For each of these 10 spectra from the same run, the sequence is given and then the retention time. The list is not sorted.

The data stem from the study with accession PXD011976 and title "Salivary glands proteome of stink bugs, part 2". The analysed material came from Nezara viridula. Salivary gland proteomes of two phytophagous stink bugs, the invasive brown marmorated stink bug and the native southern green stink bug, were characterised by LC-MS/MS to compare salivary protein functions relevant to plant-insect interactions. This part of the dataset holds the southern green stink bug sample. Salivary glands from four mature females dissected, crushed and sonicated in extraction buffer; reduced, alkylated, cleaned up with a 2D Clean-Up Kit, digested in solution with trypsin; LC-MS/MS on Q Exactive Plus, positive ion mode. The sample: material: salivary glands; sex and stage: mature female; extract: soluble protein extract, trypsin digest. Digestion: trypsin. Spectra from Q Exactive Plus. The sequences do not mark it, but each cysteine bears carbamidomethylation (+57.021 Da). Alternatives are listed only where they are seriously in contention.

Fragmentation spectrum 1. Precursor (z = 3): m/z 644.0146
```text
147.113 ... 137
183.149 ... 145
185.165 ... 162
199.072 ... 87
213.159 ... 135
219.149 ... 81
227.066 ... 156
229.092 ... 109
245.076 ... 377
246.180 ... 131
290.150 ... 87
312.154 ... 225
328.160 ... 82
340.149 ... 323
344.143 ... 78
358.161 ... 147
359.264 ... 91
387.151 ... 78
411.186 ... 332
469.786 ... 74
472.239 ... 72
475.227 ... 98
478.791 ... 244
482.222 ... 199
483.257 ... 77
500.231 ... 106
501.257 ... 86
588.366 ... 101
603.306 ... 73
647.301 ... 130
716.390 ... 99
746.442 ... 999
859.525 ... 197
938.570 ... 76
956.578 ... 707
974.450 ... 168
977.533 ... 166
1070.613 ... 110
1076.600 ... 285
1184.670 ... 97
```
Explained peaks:
ion	m/z
y1	147.113
y2	246.180
y3	359.264
y6	588.366
y8	746.442
y9	859.525
y10	956.578
y10(2+)	478.791
y11	1070.613
y12	1184.670
b2	245.076
b3	358.161
b5	500.231
b6	647.301
b9	974.450
y10-H2O	938.570
y10-H2O(2+)	469.786
b2-H2O	227.066
b3-H2O	340.149
b4-H2O	411.186
b5-H2O	482.222
a5	472.239
int. LV-CO	185.165
int. LV	213.159
int. NN	229.092
int. AAF	290.150
int. VNN	328.160
int. FVNN	475.227
Call: EDIAAFVNNPLTGSAALVK, very high
Retention time: 50.5 min

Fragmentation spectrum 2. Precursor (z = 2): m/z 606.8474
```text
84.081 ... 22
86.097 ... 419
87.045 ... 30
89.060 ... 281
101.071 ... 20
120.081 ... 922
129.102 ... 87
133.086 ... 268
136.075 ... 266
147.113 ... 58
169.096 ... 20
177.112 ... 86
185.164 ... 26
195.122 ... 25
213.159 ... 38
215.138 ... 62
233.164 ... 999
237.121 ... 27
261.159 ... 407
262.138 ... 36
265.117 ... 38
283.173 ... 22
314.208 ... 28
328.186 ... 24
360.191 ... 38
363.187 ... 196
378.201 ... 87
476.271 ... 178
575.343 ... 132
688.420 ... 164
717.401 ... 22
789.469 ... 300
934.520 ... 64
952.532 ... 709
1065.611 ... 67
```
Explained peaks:
ion	m/z
y1	147.113
y2	262.138
y3	363.187
y4	476.271
y5	575.343
y6	688.420
y7	789.469
y8	952.532
y9	1065.611
b2	261.159
y1-H2O	129.102
y8-H2O	934.520
a2	233.164
int. LV-CO	185.164
int. LV	213.159
int. TL	215.138
int. YT-CO	237.121
int. YT	265.117
int. TLV	314.208
int. LYT-H2O	360.191
int. LYT	378.201
imm K-NH3	84.081
imm L/I	86.097
imm F	120.081
imm Y	136.075
Call: FLYTLVITDK, very high
Retention time: 43.7 min

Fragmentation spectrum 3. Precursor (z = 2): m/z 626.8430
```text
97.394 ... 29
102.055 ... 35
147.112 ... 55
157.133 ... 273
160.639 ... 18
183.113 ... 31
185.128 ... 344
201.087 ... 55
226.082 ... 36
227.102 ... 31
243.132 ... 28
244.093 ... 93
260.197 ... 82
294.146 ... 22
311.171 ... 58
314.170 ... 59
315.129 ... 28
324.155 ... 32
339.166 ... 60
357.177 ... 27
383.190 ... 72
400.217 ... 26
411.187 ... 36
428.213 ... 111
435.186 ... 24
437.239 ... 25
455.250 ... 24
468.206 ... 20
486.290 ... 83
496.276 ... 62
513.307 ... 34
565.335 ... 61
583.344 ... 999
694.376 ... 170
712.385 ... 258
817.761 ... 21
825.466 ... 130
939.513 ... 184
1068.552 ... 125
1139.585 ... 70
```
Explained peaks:
ion	m/z
y1	147.112
y2	260.197
y4	486.290
y5	583.344
y6	712.385
y7	825.466
y8	939.513
y9	1068.552
y10	1139.585
b2	185.128
b3	314.170
b4	428.213
y5-H2O	565.335
y6-H2O	694.376
b4-NH3	411.187
a2	157.133
a4	400.217
int. AE	201.087
int. EN-H2O	226.082
int. EP	227.102
int. IE	243.132
int. EN	244.093
int. AEN	315.129
int. EPP	324.155
int. ENI-H2O	339.166
int. ENI	357.177
int. IEPP	437.239
imm E	102.055
Call: LAENIEPPEIK, very high
Retention time: 29.3 min

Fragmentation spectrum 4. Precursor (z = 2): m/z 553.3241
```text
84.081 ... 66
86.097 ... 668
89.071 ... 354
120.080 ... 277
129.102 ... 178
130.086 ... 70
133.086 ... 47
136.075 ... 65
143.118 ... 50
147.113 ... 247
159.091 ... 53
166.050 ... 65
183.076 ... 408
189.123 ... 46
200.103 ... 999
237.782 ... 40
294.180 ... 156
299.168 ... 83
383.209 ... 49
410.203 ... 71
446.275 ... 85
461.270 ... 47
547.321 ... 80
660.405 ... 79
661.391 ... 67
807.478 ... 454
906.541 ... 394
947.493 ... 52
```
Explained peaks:
ion	m/z
y1	147.113
y3	446.275
y4	547.321
y5	660.405
y6	807.478
y7	906.541
b2	200.103
b3	299.168
y1-H2O	129.102
y1-NH3	130.086
b2-NH3	183.076
imm K-NH3	84.081
imm L/I	86.097
imm F	120.080
imm W	159.091
Call: AQVFLTWLK, very high
Retention time: 49.0 min

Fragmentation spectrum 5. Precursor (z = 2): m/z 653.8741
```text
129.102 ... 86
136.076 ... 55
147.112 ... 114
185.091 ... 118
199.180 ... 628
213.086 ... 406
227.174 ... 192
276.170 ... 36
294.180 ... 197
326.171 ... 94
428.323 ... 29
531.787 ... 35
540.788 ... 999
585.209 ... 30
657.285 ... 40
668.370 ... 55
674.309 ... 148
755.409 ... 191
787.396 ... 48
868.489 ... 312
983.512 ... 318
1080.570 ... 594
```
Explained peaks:
ion	m/z
y1	147.112
y2	294.180
y5	668.370
y6	755.409
y7	868.489
y8	983.512
y9	1080.570
y9(2+)	540.788
b2	227.174
y1-H2O	129.102
y2-H2O	276.170
y9-H2O(2+)	531.787
a2	199.180
int. PD-CO	185.091
int. PD	213.086
int. IPD	326.171
int. PDLSNF	674.309
Call: IIPDLSNFIFK, very high
Retention time: 55.8 min

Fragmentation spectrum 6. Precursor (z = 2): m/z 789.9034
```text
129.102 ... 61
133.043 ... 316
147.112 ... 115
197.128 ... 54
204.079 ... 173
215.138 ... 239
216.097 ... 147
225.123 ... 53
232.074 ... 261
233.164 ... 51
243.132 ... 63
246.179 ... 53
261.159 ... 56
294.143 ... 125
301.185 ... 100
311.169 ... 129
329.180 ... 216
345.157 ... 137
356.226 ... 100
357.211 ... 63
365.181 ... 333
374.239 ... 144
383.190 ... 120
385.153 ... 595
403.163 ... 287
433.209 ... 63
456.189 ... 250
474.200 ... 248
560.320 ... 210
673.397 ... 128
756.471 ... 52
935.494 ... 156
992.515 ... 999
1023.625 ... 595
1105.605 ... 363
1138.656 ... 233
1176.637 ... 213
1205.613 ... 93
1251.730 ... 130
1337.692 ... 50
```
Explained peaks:
ion	m/z
y1	147.112
y2	246.179
y3	374.239
y4	560.320
y5	673.397
y7	935.494
y8	992.515
y9	1105.605
y10	1176.637
b2	243.132
b3	403.163
b4	474.200
y1-H2O	129.102
y3-H2O	356.226
y3-NH3	357.211
b2-H2O	225.123
b3-H2O	385.153
b4-H2O	456.189
a2	215.138
int. CA-CO	204.079
int. CA	232.074
int. LCA	345.157
int. IGFD	433.209
imm C(cam)	133.043
Call: ELCAIGFDLWQVK, very high
Retention time: 54.3 min

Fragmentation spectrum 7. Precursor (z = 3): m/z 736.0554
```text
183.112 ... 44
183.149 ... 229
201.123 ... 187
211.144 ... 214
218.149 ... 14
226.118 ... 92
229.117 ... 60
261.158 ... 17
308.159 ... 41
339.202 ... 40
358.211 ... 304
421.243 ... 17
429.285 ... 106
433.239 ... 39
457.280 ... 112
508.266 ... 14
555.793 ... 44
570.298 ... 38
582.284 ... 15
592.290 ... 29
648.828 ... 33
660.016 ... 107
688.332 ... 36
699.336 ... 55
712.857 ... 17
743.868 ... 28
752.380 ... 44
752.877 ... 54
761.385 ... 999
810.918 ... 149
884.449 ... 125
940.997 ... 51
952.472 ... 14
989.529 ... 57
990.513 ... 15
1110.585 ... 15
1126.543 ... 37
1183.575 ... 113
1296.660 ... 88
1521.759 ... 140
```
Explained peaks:
ion	m/z
y2	218.149
y4	433.239
y5	570.298
y6	699.336
y10	1126.543
y11	1183.575
y11(2+)	592.290
y12	1296.660
y12(2+)	648.828
y13(2+)	712.857
y14	1521.759
y14(2+)	761.385
y15(2+)	810.918
y16(2+)	884.449
y17(2+)	940.997
y18(2+)	989.529
y18(3+)	660.016
b2	229.117
y14-H2O(2+)	752.380
y14-NH3(2+)	752.877
b3-H2O	308.159
b4-H2O	421.243
a2	201.123
int. PL-CO	183.149
int. PL	211.144
int. PQ	226.118
int. LF	261.158
int. PQL	339.202
int. PLF	358.211
int. VPLF	457.280
int. PQLGGE	582.284
Call: EVPLFVPQLGGEQLEHSQAK, very high
Retention time: 43.0 min

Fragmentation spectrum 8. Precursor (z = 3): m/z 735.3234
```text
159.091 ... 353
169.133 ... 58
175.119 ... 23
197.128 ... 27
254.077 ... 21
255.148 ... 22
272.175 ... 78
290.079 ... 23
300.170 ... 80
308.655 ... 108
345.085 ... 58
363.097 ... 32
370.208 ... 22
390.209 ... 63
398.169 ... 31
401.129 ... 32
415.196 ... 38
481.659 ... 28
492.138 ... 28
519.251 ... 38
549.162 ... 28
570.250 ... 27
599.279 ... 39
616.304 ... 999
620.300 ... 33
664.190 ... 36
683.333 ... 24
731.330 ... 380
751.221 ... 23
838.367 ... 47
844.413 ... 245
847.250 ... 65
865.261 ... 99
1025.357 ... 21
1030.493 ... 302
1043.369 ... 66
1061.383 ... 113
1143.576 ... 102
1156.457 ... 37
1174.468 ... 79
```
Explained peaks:
ion	m/z
y1	175.119
y3	390.209
y4	519.251
y5	616.304
y5(2+)	308.655
y6	731.330
y7	844.413
y8	1030.493
y9	1143.576
b3	363.097
b4	492.138
b5	549.162
b6	664.190
b7	751.221
b9	865.261
b11	1061.383
b12	1174.468
y5-NH3	599.279
b3-H2O	345.085
b9-H2O	847.250
b11-H2O	1043.369
b12-H2O	1156.457
int. PV-CO	169.133
int. PV	197.128
int. IW-CO	272.175
int. CE	290.079
int. IW	300.170
int. WLD	415.196
imm W	159.091
Call: DSCEGDSGGPVIWLDPETNR, very high
Retention time: 43.6 min

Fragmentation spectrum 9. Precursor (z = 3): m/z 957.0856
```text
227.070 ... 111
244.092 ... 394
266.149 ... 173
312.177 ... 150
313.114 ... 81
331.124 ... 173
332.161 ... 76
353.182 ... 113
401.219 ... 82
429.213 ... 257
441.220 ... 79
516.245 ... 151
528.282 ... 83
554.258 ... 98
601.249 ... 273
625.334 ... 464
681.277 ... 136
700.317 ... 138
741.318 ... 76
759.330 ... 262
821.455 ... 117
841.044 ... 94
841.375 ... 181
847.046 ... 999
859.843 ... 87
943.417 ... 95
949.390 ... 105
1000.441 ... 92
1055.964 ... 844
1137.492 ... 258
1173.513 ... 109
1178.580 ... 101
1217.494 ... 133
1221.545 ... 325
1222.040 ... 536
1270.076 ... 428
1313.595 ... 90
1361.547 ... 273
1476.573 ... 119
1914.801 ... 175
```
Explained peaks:
ion	m/z
y2	312.177
y3	441.220
y4	601.249
y5	700.317
y7	943.417
y8	1000.441
y10	1217.494
y12	1361.547
y12(2+)	681.277
y13	1476.573
y15(2+)	859.843
y17	1914.801
y19(2+)	1055.964
y20(2+)	1137.492
y22(2+)	1221.545
y23(2+)	1270.076
y23(3+)	847.046
y24(2+)	1313.595
b2	244.092
b3	331.124
b7	759.330
y17-NH3(2+)	949.390
b3-H2O	313.114
b7-H2O	741.318
int. PPA	266.149
int. PAY	332.161
int. SPPA	353.182
int. PPAY	429.213
int. PAYPV	528.282
int. PVNQD	554.258
int. PPAYPV	625.334
y22(2+)+i	1222.040
Call: DQSPPAYPVPVNQDGSCGGGWVCEHR, very high
Retention time: 32.5 min

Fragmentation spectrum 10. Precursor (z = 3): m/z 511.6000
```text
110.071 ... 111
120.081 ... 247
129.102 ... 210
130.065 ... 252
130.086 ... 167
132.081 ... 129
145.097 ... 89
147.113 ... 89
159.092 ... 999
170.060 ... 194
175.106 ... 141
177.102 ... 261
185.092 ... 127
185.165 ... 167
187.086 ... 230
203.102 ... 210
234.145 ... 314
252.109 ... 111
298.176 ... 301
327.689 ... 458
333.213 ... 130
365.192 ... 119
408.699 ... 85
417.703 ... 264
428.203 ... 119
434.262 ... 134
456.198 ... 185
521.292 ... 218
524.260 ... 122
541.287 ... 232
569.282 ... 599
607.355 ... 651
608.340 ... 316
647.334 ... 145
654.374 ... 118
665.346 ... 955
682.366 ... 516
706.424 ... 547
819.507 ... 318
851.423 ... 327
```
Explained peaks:
ion	m/z
y1	147.113
y2	234.145
y3	333.213
y4	434.262
y5	521.292
y7	665.346
y8	851.423
b4	456.198
b5	569.282
b6	682.366
y1-H2O	129.102
y1-NH3	130.086
y7-H2O	647.334
y8-NH3(2+)	417.703
b2-H2O	187.086
a2	177.102
a4	428.203
a5	541.287
a6	654.374
int. NH	252.109
int. NHL	365.192
imm H	110.071
imm F	120.081
imm W	159.092
Call: GFNHLIWGSSTVSK, very high
Retention time: 33.3 min